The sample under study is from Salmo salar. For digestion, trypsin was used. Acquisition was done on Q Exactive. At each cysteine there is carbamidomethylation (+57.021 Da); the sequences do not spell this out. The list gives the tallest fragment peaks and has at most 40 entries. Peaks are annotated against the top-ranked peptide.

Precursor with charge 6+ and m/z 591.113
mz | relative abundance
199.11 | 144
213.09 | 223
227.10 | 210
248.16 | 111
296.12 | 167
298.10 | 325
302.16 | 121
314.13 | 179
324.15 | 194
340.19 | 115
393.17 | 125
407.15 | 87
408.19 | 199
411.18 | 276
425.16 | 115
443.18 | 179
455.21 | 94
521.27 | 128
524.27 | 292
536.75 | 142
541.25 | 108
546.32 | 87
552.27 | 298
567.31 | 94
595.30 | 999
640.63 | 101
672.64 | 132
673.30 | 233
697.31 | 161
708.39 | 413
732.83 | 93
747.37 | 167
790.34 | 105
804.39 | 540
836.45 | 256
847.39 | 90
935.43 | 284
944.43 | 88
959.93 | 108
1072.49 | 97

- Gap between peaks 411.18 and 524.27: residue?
  The gap is 113.09, which matches leucine or isoleucine (L/I), residue mass 113.08.

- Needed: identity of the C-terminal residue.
  Lysine [K].

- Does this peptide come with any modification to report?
  None.

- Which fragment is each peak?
  y2 +TK (248.16) | y3 +C (408.19) | y4 +L (521.27) | y6 +PE (747.37) | y7 +G (804.39) | y8 +M (935.43) | y9 +H (1072.49) | y9(2+) (536.75) | y12(2+) +SSF (697.31) | y13(2+) +A (732.83) | y14(2+) +D (790.34) | y17(2+) +PEL (959.93) | y18(3+) +P (672.64) | b2 +HC (298.10) | b3 +I (411.18) | b4 +L (524.27) | b5 +A (595.30) | b6 +I (708.39) | b7 +Q (836.45) | b3-H2O (393.17) | a5 (567.31) | internal TP (199.11) | internal PD (213.09) | internal PE (227.10) | internal PDT-H2O (296.12) | internal PDT (314.13) | internal PPE (324.15) | internal PEL (340.19) | internal PDTE (443.18) | internal PELD (455.21) | internal PPELD (552.27)

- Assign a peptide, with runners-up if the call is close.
  HCILAIQPDTEFTPPELDASSFHMGPELCTK, confident

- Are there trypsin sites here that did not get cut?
  No missed sites.